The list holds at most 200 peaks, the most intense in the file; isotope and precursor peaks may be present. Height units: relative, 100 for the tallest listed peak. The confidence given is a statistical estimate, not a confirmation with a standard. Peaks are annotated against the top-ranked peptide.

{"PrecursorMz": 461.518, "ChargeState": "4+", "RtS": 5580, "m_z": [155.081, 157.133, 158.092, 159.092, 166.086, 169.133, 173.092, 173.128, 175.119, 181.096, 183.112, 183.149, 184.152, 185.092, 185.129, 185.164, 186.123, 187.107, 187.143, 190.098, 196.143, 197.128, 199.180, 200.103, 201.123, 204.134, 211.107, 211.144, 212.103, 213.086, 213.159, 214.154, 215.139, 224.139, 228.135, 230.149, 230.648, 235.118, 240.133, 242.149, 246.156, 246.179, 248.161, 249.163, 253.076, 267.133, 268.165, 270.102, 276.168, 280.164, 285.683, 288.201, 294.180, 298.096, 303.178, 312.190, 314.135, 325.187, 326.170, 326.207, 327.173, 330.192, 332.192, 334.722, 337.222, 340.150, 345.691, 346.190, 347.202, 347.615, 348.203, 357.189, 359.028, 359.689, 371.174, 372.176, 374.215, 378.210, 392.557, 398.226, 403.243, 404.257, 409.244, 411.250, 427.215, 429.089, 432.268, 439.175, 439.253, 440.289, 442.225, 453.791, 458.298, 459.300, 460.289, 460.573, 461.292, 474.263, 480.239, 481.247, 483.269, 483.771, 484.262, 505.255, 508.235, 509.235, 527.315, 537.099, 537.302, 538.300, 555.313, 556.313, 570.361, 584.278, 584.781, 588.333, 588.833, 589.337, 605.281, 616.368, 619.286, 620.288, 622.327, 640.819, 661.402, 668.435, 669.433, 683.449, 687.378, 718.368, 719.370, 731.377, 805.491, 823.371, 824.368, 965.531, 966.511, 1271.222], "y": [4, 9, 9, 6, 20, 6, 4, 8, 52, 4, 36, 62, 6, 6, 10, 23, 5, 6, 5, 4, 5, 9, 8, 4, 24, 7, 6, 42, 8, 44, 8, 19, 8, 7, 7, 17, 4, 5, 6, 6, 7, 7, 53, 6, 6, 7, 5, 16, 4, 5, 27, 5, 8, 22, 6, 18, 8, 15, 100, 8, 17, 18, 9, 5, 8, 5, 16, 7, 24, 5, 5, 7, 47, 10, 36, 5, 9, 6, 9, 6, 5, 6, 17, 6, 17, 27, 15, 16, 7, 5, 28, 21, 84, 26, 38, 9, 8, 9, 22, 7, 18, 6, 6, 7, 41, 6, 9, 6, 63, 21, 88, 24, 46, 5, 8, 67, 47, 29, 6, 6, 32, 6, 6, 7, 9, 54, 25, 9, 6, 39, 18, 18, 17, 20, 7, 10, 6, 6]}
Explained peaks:
- 230.15: b2+
- 248.16: y2+
- 249.16: y2+ iso1
- 294.18: int PLT-H2O
- 312.19: int PLT
- 314.14: int TPD
- 326.17: int PDL
- 326.21: y6-NH3++
- 327.17: int PDL iso1
- 334.72: y6++
- 348.20: int HPL
- 371.17: int PLC[Carbamidomethyl]
- 372.18: int PLC[Carbamidomethyl] iso1
- 392.56: y10+++
- 403.24: y7++
- 427.22: int TPDL
- 439.25: int PDLI
- 440.29: y4-H2O+
- 442.23: b4+
- 458.30: y4+
- 459.30: y4+ iso1
- 474.26: y8-H2O++
- 483.27: y8++
- 483.77: y8++ iso1
- 508.24: int PLC[Carbamidomethyl]H
- 509.24: int PLC[Carbamidomethyl]H iso1
- 527.32: a5+
- 537.30: b5-H2O+
- 555.31: b5+
- 556.31: b5+ iso1
- 588.33: y10++
- 588.83: y10++ iso1
- 589.34: y10++ iso2
- 668.44: y6+
- 669.43: y6+ iso1
- 718.37: int PLC[Carbamidomethyl]HPL
- 719.37: int PLC[Carbamidomethyl]HPL iso1
- 805.49: y7+
- 965.53: y8+
Sequence: KTPDLIPLC[Carbamidomethyl]HPLPLTK
Certainty: 0.99
Modifications: carbamidomethylation on C9
Molecular formula: C85H143N21O22S
Monoisotopic mass: 1842.0437 Da
Explained intensity: 45%
Bond coverage: 9 of 15
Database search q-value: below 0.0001
Protein's organism: Ruegeria pomeroyi
Order taken from the database: K1-T2, P3-D4, P7-L8, P11-L12, P13-L14, T15-K16

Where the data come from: Species in the dataset: Alteromonas macleodii and Ruegeria pomeroyi DSS-3. Sample details: strain: DSS-3; material: cells; medium: acetate. Digestion protease: trypsin. The instrument used was Orbitrap Fusion.